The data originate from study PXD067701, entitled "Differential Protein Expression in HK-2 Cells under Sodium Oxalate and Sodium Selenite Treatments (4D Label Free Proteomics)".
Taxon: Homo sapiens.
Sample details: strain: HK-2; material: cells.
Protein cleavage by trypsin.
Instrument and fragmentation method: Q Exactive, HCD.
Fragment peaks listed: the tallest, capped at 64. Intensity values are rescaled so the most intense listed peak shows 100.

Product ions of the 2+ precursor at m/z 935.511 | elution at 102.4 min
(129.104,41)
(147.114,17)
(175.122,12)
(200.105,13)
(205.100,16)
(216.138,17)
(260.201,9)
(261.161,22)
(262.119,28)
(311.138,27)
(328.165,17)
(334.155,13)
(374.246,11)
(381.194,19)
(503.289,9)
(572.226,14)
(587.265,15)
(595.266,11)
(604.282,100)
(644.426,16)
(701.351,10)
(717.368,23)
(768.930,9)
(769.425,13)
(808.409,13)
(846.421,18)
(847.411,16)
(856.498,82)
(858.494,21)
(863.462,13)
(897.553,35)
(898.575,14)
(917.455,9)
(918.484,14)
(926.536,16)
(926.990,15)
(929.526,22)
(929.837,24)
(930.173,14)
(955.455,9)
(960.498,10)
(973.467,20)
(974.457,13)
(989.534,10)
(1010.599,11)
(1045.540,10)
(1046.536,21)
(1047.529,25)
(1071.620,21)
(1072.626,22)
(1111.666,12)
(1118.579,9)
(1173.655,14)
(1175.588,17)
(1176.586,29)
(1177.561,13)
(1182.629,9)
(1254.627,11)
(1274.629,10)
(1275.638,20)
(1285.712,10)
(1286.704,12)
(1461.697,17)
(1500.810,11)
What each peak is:
- 147.114: y1
- 260.201: y2
- 374.246: y3
- 503.289: y4
- 897.553: y8
- 1111.666: y10
- 768.930: y15++
- 334.155: b2
- 973.467: b9
- 1254.627: b12
- 129.104: y1-H2O
- 955.455: b9-H2O
- 926.990: p-NH3++
- 769.425: y15++ isotope
Peptide matches:
- FWGSGSHTLPALLENLK [0.90]
PTMs: none | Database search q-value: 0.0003 | Source protein: Transferrin receptor protein 1 (TFRC, P02786) | Position in protein: 701-717 | Observed mass: 1869.007 Da | Order taken from the database: F1-W2, G3-H7, T8-L9, P10-L12